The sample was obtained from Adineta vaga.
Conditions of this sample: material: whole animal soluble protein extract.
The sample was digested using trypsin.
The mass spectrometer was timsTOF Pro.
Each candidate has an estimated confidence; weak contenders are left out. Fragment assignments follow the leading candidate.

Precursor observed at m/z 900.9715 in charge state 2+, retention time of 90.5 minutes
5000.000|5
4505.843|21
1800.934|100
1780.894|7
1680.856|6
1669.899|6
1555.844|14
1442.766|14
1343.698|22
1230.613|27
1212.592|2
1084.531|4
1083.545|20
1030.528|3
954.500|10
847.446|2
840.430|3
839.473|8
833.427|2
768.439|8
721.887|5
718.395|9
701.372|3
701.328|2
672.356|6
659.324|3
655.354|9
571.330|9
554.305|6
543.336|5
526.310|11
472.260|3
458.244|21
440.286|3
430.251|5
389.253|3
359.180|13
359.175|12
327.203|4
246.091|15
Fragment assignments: 389.253 (y3 +LTR), 526.310 (y4 +H), 655.354 (y5 +E), 768.439 (y6 +L), 839.473 (y7 +A), 954.500 (y8 +D), 1083.545 (y9 +E), 1230.613 (y10 +F), 1343.698 (y11 +L), 672.356 (y11^2), 1442.766 (y12 +V), 721.887 (y12^2), 1555.844 (y13 +L), 1669.899 (y14 +N), 246.091 (b2 +MN), 359.175 (b3 +L), 458.244 (b4 +V), 571.330 (b5 +L), 718.395 (b6 +F), 847.446 (b7 +E), 1212.592 (y10-18), 554.305 (b5-17), 701.372 (b6-17), 430.251 (a4), 543.336 (a5), 1800.934 (parent), 327.203 (int(NLV)), 440.286 (int(NLVL))
Possible identities:
1. MNLVLFEDALEHLTR - 50%
2. MNLVLFEDAIEHLTR - 50%
Mass alone cannot separate the I and L versions.
Precursor neutral mass: 1799.928 Da